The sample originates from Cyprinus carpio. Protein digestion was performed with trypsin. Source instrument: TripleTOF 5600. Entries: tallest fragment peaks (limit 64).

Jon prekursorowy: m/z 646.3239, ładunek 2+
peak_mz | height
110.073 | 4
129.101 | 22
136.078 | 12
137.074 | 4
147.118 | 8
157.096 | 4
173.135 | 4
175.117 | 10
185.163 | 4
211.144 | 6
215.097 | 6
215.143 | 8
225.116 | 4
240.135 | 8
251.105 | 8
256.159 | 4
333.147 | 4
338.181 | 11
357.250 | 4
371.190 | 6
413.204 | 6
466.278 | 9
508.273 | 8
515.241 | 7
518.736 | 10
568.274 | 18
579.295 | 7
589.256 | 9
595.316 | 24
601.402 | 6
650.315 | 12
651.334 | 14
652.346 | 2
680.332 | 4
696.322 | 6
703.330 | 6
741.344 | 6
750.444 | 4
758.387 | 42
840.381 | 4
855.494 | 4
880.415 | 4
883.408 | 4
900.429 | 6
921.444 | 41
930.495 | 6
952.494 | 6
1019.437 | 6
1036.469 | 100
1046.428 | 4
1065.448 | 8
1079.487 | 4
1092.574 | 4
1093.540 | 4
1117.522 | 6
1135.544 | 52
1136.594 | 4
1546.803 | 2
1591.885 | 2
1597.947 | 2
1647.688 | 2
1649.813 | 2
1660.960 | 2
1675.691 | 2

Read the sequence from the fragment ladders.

Precursor (2+) at m/z 646.3239: neutral mass 1290.633 Da.

The y ions, taken from the C-terminus, build up from water plus a proton (19.018):
y1 175.117: +156.099 = R
y2 338.181: +163.064 = Y
y3 466.278: +128.097 = K
y4 595.316: +129.038 = E
y5 758.387: +163.071 = Y
y6 921.444: +163.057 = Y
y7 1036.469: +115.025 = D
y8 1135.544: +99.075 = V
Spacing between the final y ion and MH+: 156.10 = a gap that fits R, or G + V (order open)

b-ion ladder, read starting at the N-terminus, from a single proton (1.007):
b(n) 157.096: +156.089 = a gap that fits R, or G + V (order open)
b(n) 371.190: +214.094 = a gap that fits D + V (order open)
b(n) 1117.522: +746.332 = an unread stretch
Remainder from the last b ion to MH+ minus water: 156.11 = R

Putting the steps together: [gap 156.089]VDYYEKYR. This is not a full sequence.

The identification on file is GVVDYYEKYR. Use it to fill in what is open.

Gap 156.089 -> GV (156.090)
The whole peptide comes to 1290.624 Da, against 1290.633 measured.

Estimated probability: 90%
Fragment matches: [(129.101, "a2"), (136.078, "immonium Y"), (157.096, "b2"), (175.117, "y1"), (338.181, "y2"), (371.190, "b4"), (466.278, "y3"), (518.736, "y7^2"), (568.274, "y8^2"), (595.316, "y4"), (741.344, "y5-NH3"), (758.387, "y5"), (921.444, "y6"), (1019.437, "y7-NH3"), (1036.469, "y7"), (1117.522, "b9"), (1135.544, "y8")]